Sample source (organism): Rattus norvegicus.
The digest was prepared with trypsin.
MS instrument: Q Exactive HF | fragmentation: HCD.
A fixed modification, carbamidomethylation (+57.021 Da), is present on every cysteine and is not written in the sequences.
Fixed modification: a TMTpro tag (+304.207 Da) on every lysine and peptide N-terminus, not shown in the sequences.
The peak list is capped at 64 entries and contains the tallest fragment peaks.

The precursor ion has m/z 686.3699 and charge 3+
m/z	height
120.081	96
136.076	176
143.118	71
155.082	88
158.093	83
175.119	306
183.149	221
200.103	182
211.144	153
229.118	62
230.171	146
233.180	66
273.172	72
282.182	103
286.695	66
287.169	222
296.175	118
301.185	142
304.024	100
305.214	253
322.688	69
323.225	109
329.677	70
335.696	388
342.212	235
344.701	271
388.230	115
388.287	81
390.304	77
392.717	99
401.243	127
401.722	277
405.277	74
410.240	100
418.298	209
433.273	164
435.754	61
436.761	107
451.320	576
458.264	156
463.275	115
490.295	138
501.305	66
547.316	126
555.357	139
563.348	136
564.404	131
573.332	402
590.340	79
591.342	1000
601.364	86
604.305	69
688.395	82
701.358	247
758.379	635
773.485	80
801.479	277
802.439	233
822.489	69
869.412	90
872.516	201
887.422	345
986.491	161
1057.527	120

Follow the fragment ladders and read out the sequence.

Given a precursor m/z of 686.3699 and a charge of 3+, the neutral mass equals 2056.088 Da.

Stepping through the y ions from the C-terminus, beginning from water plus a proton (19.018):
y1 175.119: +156.101 = R
y3 388.230: +213.111 = maybe G + R, or N + V; order not shown
y5 604.305: +216.075 = maybe D + T, or E + S; order not shown
y6 701.358: +97.053 = P
y7 758.379: +57.021 = G
y8 887.422: +129.043 = E
y9 986.491: +99.069 = V
y10 1057.527: +71.036 = A
How far from the last y ion to MH+? 999.57 = an unread stretch

b ions read from the N-terminal end; the starting point is a proton (1.007):
b1 433.273: +432.266 = Q with the terminal +304.21
b2 490.295: +57.022 = G
b3 591.342: +101.047 = T
b4 688.395: +97.053 = P
b5 801.479: +113.084 = L/I
b6 872.516: +71.037 = A

Joining the ladders at b 872.516 and y 1057.527: 128.06 = Q

Combined: QGTPLAQAVEGP(216.075 Da)(213.111 Da)R. These steps give only the mass of each gap. I and L are not distinguished.

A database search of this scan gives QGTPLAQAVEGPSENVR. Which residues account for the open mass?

Gap 216.075 -> SE (216.075)
Gap 213.111 -> NV (213.111)
The whole peptide comes to 2056.087 Da, against 2056.088 measured.

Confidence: 99%
Peaks accounted for:
ion	m/z
b3	591.34
y7	758.38
b3-H2O	573.33
y8	887.42
y1	175.12
b5	801.48
intact tag	305.21
y6	701.36
int(PL-CO)	183.15
b6	872.52
int(AQ)	200.10
b1	433.27
y9	986.49
int(PL)	211.14
b2	490.30
a3	563.35
y10	1057.53
y3	388.23
int(PLA)	282.18
int(PLAQ)	410.24
y8-H2O	869.41
int(GP)	155.08
y1-NH3	158.09
b4	688.40
a5	773.49
a1	405.28
y5	604.31
int(VE)	229.12